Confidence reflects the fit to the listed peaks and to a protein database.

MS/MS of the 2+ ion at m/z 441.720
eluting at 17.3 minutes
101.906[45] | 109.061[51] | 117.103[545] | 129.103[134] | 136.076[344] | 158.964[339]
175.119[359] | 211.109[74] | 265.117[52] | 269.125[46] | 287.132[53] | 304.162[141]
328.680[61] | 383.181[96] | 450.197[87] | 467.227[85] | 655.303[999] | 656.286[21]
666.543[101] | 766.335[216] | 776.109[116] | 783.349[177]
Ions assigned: 175.119 (y1), 304.162 (y2), 467.227 (y3), 655.303 (y5), 287.132 (y2-NH3), 450.197 (y3-NH3), 766.335 (y6-NH3), 383.181 (y6-H2O++), 211.109 (b2-NH3), 265.117 (TY internal), 136.076 (imm(Y))
Match: VQSTYER
How sure: 99%
PTMs: none | Intensity explained: 61% | Bonds covered: 4 of 6 | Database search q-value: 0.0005 | Residues whose order the peaks leave open: V1-Q2, S3-T4

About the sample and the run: The sample: material: cell pellet. The sample was digested using trypsin. Recorded on Q Exactive.